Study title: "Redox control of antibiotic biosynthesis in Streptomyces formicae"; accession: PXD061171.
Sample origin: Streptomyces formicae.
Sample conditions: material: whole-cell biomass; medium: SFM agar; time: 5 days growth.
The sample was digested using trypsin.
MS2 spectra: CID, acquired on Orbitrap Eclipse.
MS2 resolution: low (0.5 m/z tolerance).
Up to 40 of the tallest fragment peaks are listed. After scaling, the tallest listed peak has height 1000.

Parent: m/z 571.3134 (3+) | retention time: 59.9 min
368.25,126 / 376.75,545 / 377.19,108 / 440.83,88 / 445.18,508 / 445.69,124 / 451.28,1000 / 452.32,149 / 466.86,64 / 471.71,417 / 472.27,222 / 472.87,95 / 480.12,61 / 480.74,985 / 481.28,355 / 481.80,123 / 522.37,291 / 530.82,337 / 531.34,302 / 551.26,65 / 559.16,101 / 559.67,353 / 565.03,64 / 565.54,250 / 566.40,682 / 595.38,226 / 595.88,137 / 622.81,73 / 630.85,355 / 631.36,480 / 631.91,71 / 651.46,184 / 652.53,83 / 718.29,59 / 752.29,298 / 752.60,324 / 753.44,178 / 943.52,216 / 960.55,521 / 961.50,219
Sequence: (tmtpro)-EVNANGAWDK(tmtpro), probability 99%
Calculated monoisotopic mass: 1710.9186 Da
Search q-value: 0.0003
Neutral mass: 1710.918 Da
Residues the ladder does not order: E1-A4
Annotated peaks:
451.28 y1
566.40 y2
752.60 y3
376.75 y3++
440.83 y5++
718.29 b4
445.18 b6++
960.55 b7
480.74 b7++
631.36 b9++
565.03 b8-H2O++
452.32 y1 13C
753.44 y3 13C
961.50 b7 13C